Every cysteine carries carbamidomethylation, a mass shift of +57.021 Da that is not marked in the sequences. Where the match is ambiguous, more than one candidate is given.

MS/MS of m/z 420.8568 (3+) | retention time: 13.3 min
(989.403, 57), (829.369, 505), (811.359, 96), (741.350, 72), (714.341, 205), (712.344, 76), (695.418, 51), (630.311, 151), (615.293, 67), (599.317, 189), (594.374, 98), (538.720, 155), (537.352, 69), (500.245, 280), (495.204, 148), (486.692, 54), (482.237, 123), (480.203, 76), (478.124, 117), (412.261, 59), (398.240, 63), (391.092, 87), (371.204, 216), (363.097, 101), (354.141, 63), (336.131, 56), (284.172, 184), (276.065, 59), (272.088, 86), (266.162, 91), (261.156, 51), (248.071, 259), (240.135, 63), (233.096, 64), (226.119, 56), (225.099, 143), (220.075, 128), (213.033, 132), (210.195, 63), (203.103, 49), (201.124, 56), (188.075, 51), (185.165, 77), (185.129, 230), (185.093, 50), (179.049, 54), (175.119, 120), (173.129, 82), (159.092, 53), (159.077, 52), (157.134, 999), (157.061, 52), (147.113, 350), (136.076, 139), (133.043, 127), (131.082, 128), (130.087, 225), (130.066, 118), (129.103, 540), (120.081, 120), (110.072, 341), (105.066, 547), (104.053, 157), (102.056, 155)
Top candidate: ALSCDDVESHK
Confidence: almost certain
Matched intensity: 68%
From protein: Peroxiredoxin-6-like (LOC116304834, A0A6P8IU89)
Protein positions: 67-77
Measured neutral mass: 1259.549 Da
Order taken from the database: A1-L2
Fragment ions:
102.056 imm. E
110.072 imm. H
129.103 y1-H2O
130.087 y1-NH3
133.043 imm. C(cam)
147.113 y1
157.134 a2
173.129 LS-CO internal
185.129 b2
201.124 LS internal
220.075 SC-CO internal
225.099 SH internal
248.071 SC internal
266.162 y2-H2O
276.065 CD internal
284.172 y2
336.131 ESH-H2O internal
354.141 ESH internal
363.097 SCD internal
371.204 y3
391.092 CDD internal
478.124 SCDD internal
482.237 y4-H2O
486.692 y8-NH3²⁺
495.204 y8²⁺
500.245 y4
538.720 y9²⁺
599.317 y5
714.341 y6
811.359 y7-H2O
829.369 y7
989.403 y8

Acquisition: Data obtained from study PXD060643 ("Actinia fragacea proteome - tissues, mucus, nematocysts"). The sample material stems from Actinia fragacea. The sample: extract: SDT buffer protein extract, trypsin digest. Proteolysis was carried out with trypsin. The fragmentation method was HCD, and the measurements were made on Q Exactive HF.